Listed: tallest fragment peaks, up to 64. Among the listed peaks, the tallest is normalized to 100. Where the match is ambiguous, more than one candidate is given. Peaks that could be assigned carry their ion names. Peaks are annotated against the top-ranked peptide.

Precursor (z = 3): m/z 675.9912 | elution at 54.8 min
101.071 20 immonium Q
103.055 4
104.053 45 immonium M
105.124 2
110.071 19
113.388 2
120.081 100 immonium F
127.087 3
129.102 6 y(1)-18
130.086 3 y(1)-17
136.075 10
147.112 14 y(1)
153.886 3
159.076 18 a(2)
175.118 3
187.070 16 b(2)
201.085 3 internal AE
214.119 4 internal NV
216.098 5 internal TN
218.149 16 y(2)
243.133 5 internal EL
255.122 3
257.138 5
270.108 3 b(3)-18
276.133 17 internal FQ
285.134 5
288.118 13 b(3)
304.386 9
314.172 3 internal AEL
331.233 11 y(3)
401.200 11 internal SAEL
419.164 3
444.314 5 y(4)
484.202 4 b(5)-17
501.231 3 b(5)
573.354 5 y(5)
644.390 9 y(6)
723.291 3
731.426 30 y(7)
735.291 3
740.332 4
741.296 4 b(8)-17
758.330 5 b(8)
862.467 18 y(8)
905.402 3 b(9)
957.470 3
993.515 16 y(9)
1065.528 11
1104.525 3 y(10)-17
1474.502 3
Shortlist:
  DATNVEGAFQMMSAELIAK	confident, 99%
Mods: none
Molecular formula: C86H140N22O30S2
Monoisotopic mass: 2024.9547 Da
Error: -1.5 ppm
Source protein: Ras-related protein Rab-1A (PCOR1329_LOCUS18079, A0ABN9R7T8)
Position in protein: 105-123
Precursor neutral mass: 2024.952 Da
Residues whose order the peaks leave open: D1-A2, N4-V5, E6-A8

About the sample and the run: Sample: Prorocentrum donghaiense. Recorded for this sample: material: cells (field phytoplankton); setting: coastal sea, dinoflagellate bloom area; extract: tryptic peptides, high-pH reversed-phase fraction. The protein sample was treated with trypsin for digestion. Fragmentation by HCD; spectra measured on Q Exactive HF.